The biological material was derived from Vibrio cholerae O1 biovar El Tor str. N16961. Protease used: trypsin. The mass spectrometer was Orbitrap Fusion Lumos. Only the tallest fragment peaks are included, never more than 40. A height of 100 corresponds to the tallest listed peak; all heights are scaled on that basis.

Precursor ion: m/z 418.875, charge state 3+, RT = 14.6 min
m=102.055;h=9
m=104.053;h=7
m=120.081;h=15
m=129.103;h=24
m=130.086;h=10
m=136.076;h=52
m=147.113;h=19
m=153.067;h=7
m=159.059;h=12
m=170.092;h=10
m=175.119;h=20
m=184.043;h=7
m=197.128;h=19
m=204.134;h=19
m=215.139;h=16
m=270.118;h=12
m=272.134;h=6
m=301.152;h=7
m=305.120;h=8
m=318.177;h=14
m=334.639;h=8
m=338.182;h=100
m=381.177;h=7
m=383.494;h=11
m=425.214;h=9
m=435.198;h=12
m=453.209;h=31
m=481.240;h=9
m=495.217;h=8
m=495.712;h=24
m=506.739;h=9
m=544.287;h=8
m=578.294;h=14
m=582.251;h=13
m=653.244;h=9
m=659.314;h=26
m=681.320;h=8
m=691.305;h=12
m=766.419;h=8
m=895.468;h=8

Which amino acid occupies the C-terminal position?
K, lysine.

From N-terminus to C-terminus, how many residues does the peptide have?
Residues: 10.

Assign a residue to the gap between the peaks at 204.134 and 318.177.
The spacing comes out at 114.043. That corresponds to asparagine (N), residue mass 114.043.

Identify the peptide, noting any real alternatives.
1) ELYRDPYNGK (firm)

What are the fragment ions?
imm Y at 136.076; b5-18 at 659.314; y1-18 at 129.103; y1 at 147.113; y2 at 204.134; a2 at 215.139; y5 at 578.294; y3 at 318.177; internal-YRD at 435.198; y1-17 at 130.086; y4 at 481.240; a1 at 102.055; y7(2+) at 425.214; b4-18 at 544.287; y3-17 at 301.152

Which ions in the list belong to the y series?
y1, y2, y3, y4, y5 and y7.

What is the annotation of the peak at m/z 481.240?
The peak at m/z 481.240 is the ion y4, which here means the last 4 residues (YNGK), charge 1+.

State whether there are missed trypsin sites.
1 in total, after R4.

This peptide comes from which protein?
Phage shock protein C (VC_1676, Q9KRG6), residues 14 to 23.